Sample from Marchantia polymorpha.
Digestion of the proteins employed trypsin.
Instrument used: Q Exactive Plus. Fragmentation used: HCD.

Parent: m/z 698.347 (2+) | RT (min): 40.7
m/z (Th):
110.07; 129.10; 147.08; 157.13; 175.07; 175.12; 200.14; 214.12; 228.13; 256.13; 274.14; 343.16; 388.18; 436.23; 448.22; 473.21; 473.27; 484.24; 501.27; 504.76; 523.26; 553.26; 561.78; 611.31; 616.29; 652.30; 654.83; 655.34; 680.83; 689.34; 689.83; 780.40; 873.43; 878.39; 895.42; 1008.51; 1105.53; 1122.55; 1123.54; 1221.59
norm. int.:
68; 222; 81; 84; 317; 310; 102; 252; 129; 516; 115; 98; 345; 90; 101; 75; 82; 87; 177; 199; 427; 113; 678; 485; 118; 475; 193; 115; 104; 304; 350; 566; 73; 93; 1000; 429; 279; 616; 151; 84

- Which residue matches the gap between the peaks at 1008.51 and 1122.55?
  A difference of 114.04 is observed; it matches asparagine (N), residue mass 114.04.

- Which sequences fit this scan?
  SSVNLDKESFNR
Conf.: very strong

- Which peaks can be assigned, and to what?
  - 175.12: y1
- 436.23: y3
- 523.26: y4
- 652.30: y5
- 780.40: y6
- 895.42: y7
- 448.22: y7^2
- 1008.51: y8
- 504.76: y8^2
- 1122.55: y9
- 561.78: y9^2
- 611.31: y10^2
- 654.83: y11^2
- 175.07: b2
- 274.14: b3
- 388.18: b4
- 501.27: b5
- 616.29: b6
- 873.43: b8
- 878.39: y7-NH3
- 1105.53: y9-NH3
- 553.26: y9-NH3^2
- 256.13: b3-H2O
- 484.24: b5-NH3
- 147.08: a2
- 473.27: a5
- 689.34: precursor-H2O^2
- 689.83: precursor-NH3^2
- 200.14: int NL-CO
- 214.12: int VN
- 228.13: int NL
- 343.16: int NLD

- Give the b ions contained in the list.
  b2, b3, b4, b5, b6 and b8.

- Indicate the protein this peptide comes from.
  SUZ domain-containing protein (AXG93_1913s1850, A0A176WKB8), residues 323 to 334; the same sequence is also encoded elsewhere (other genes: 1).

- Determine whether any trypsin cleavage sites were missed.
  1, on the C-terminal side of K7.